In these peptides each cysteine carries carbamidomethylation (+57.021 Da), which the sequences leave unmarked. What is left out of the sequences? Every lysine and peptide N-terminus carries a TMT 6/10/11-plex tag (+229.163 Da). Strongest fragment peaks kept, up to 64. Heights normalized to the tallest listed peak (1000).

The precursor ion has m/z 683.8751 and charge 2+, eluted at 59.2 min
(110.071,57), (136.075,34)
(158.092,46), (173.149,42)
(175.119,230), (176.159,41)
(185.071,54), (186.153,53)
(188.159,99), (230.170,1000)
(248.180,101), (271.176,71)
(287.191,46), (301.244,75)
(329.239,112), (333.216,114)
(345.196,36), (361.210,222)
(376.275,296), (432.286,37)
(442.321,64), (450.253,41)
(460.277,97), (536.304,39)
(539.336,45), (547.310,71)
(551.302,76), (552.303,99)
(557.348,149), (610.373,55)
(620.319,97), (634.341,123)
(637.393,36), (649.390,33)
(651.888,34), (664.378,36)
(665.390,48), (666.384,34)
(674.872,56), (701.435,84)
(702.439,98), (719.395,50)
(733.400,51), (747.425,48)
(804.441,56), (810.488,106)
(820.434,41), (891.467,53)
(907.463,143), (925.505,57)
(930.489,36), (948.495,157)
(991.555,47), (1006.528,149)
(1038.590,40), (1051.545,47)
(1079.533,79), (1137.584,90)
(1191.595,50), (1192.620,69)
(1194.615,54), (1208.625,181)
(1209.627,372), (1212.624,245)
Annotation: 158.09 (y1-NH3+), 175.12 (y1+), 230.17 (tag ion), 271.18 (y2-NH3+), 333.22 (a1+), 361.21 (b1+), 432.29 (a2+), 460.28 (b2+), 547.31 (b3+), 620.32 (y6+), 634.34 (b4+), 674.87 (parent-H2O++), 733.40 (y7+), 747.43 (b5+), 804.44 (b6+), 820.43 (y8+), 891.47 (b7+), 907.46 (y9+), 930.49 (b8-H2O+), 948.50 (b8+), 1006.53 (y10+), 1051.55 (a9+), 1079.53 (b9+), 1192.62 (b10+)
Candidate: MVSSLGSGMIR
Est. probability: 99%
Modifications: only the fixed ones
Theoretical neutral mass: 1365.7311 Da
Precursor mass error: +3.3 ppm
Share of listed intensity explained: 48%
Neutral mass: 1365.736 Da
Order not shown by the fragments: none

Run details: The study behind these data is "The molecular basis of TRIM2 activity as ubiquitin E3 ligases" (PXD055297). Species listed for the study: Homo sapiens and Mus musculus. Conditions of this sample: method: TMT isobaric labelling, high pH reversed-phase fractionation, nanoLC-MS/MS DDA; fraction: fraction 3. Proteolytic enzyme: trypsin. The spectra were recorded with HCD fragmentation.